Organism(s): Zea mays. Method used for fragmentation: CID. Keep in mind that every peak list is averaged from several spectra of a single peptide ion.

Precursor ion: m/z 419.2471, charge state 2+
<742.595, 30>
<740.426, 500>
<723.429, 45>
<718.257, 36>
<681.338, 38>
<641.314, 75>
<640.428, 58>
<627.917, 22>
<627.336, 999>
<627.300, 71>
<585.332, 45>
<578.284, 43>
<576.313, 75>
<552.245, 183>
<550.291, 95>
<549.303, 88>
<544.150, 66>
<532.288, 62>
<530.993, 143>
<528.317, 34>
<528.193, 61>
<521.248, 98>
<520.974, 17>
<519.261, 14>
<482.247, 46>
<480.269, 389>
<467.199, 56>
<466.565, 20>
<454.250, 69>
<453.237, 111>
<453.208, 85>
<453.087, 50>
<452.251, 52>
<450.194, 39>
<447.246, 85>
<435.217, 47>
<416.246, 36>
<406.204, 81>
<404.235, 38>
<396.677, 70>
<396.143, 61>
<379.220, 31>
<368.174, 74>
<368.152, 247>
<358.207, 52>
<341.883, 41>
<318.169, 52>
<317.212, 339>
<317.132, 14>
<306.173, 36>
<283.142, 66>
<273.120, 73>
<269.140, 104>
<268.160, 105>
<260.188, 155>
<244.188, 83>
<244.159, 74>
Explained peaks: y2 +LK at 260.188, y3 +G at 317.212, y4 +Y at 480.269, y5 +F at 627.336, y6 +L at 740.426, b3 +PLF at 358.207, b5 +YG at 578.284, a5 at 550.291, int. FYG at 368.152
Proposed peptides:
1. PLFYGLK (98%)
Calculated monoisotopic mass: 836.4796 Da; Cleavages seen: 5 of 6